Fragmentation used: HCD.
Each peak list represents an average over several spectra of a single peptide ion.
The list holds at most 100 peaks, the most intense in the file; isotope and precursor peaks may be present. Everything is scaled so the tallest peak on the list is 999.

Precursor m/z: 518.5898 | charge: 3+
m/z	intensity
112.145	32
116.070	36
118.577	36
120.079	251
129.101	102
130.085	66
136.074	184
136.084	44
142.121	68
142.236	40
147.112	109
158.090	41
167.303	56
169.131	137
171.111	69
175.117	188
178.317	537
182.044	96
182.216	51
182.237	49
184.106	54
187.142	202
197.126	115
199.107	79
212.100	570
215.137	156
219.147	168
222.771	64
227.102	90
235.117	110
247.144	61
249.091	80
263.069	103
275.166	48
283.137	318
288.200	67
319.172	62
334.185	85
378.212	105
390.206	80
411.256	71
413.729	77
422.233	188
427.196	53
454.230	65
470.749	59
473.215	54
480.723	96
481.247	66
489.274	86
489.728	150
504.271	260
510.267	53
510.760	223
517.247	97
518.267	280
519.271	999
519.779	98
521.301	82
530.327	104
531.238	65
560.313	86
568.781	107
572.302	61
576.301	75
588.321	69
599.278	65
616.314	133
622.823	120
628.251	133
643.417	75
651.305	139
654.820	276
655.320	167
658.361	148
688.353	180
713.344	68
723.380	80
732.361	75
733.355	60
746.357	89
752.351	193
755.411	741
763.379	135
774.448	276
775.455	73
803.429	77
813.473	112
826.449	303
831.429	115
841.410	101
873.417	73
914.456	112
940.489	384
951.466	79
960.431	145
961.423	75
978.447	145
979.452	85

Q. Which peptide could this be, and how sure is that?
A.
- LTLTM[Oxidation]PETM[Oxidation]SIER (prob. 99%)

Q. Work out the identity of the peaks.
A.
  158.09 y1-NH3
  175.12 y1
  187.14 a2
  197.13 b2-H2O
  215.14 b2
  411.26 b4-H2O
  480.72 y8-H2O 2+
  489.73 y8 2+
  504.27 y4
  576.30 b5
  651.31 y5
  688.35 y6-CH4SO
  752.35 y6
  914.46 y8-CH4SO
  960.43 y8-H2O
  961.42 y8-H2O iso1
  978.45 y8
  979.45 y8 iso1

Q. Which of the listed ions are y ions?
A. y1, y4, y5, y6 and y8.